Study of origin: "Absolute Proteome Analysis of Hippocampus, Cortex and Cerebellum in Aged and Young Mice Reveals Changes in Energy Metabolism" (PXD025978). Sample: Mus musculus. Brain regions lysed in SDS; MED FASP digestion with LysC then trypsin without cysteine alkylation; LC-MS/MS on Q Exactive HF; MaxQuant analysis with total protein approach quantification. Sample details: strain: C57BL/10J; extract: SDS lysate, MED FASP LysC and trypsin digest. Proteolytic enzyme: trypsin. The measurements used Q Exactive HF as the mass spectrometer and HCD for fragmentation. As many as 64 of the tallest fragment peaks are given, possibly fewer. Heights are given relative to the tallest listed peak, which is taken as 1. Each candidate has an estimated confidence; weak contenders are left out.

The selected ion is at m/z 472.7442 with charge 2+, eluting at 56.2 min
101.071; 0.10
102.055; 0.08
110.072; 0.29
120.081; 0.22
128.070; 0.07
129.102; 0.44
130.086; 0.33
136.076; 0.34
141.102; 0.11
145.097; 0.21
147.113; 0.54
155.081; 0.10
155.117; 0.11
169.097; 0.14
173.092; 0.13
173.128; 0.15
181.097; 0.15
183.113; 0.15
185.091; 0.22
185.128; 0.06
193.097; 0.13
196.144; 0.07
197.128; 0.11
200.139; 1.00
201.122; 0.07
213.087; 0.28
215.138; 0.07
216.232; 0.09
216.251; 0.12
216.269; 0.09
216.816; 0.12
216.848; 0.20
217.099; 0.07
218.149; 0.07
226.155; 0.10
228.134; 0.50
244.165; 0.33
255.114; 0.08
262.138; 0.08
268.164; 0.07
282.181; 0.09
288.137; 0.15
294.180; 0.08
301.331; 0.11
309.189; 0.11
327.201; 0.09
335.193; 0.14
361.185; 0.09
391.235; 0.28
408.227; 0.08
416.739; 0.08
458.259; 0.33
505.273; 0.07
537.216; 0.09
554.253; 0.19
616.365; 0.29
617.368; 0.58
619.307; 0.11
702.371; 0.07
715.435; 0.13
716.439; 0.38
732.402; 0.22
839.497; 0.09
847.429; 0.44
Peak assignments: 147.113 is y1, 294.180 is y2, 391.235 is y3, 505.273 is y4, 732.402 is y6, 847.429 is y7, 213.087 is b2, 554.253 is b5, 129.102 is y1-H2O, 130.086 is y1-NH3, 185.091 is a2, 120.081 is imm F
First choice: PDLNNPFK [99%]
Calculated monoisotopic mass: 943.4763 Da | Intensity explained: 28% | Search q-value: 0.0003 | From protein: Secretory carrier-associated membrane protein 1 (Scamp1, Q8K021) | Position in protein: 12-19 | Protein's organism: Mus musculus | Neutral mass: 943.474 Da | Stretches of unproven order: L3-N4